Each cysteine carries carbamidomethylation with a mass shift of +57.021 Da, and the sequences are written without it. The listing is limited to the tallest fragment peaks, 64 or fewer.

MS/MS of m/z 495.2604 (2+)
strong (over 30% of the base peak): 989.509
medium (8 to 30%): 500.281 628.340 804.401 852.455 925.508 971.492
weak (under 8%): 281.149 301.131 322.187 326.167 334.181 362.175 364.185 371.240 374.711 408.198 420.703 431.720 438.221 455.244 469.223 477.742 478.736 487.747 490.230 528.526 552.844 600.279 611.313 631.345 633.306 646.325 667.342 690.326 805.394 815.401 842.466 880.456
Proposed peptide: M[Oxidation]K[hydroxyisobutyryl]QEPVR [90%]
Matched intensity: 66% | Neutral mass: 988.506 Da
Annotation: 301.131 = b4-H2O^2, 334.181 = a2, 362.175 = b2, 371.240 = y3, 408.198 = b6^2, 490.230 = b3, 500.281 = y4, 611.313 = y5-NH3, 628.340 = y5, 815.401 = b6, 842.466 = y6, 989.509 = prec

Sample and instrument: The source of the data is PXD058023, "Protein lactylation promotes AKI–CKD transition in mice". The origin of the sample is Mus musculus. Recorded for this sample: material: kidney. Protease: trypsin. Instrument used: timsTOF Pro. The software merged each recognised isotope cluster into one peak at charge 1.